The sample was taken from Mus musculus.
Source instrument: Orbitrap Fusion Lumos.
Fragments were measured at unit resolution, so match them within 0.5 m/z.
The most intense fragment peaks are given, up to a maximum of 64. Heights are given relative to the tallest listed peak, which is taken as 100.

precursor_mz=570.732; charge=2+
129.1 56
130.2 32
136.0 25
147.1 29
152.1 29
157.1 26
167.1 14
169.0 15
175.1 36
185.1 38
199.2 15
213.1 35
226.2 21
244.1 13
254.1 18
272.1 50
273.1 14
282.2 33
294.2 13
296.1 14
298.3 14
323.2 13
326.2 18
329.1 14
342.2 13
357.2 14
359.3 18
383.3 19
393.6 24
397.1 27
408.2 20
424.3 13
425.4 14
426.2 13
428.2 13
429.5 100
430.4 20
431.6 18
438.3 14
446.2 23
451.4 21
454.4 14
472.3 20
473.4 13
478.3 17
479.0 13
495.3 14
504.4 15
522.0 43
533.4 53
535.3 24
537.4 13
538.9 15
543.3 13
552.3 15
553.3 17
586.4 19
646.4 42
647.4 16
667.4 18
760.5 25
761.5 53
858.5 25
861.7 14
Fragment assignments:
y1: 175.1
y2: 272.1
y3: 359.3
y4: 446.2
y5: 533.4
y6: 646.4
y7: 761.5
y8: 858.5
y1-H2O: 157.1
y3-NH3: 342.2
y4-H2O: 428.2
b2-H3PO4: 185.1
b3-H3PO4: 282.2
b4-H3PO4: 397.1
precursor-H3PO4++: 522.0
y6 M+1: 647.4
Sequence: S[Phospho]DPDLSSSPR (near certain, 99%)
Formula: C42H70N13O22P
Theoretical neutral mass: 1139.4496 Da
Source protein: Serine/threonine-protein kinase BRSK1 (Brsk1, Q5RJI5)
Protein positions: 751-760
Residues the ladder does not order: S1-D2